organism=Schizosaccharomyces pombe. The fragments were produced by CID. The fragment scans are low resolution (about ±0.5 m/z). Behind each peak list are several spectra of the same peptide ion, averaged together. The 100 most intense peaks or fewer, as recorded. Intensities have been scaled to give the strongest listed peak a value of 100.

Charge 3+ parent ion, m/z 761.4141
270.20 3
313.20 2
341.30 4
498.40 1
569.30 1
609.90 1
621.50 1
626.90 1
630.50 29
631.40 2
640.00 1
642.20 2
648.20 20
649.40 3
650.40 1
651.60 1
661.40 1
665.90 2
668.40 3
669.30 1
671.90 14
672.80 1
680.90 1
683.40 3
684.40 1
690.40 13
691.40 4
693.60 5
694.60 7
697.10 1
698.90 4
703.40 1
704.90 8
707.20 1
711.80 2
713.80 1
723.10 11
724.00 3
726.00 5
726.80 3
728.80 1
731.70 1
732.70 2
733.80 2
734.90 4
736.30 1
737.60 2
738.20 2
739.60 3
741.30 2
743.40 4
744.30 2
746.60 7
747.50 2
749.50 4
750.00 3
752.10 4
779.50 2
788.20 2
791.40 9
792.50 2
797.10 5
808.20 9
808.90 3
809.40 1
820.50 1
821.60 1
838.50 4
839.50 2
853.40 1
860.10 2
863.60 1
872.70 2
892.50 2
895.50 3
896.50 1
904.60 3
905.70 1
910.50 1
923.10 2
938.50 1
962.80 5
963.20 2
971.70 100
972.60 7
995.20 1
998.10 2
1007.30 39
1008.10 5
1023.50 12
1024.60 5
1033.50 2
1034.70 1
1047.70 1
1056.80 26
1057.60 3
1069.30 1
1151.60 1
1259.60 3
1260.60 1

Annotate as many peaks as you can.
mz,ion
690.40,y6
791.40,y7 +T
904.60,y8 +I
1259.60,y11 +PEE
630.50,y11++
694.60,y12++ +K
723.10,y13++ +G
808.20,y15++ +GL
923.10,y17++ +TE
971.70,y18++ +P
648.20,y18+++
1007.30,y19++ +A
671.90,y19+++
1056.80,y20++ +V
704.90,y20+++
270.20,b3 +GIV
341.30,b4 +A
668.40,b7 +PTE
838.50,b9 +GL
895.50,b10 +G
1023.50,b11 +K
746.60,b15++
797.10,b16++ +T
669.30,b7 isotope
691.40,y6 isotope
792.50,y7 isotope
839.50,b9 isotope
896.50,b10 isotope
905.70,y8 isotope
1024.60,b11 isotope
1260.60,y11 isotope

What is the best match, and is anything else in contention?
GIVAPTEGLGKPEEITPADIFK (confidence 99%)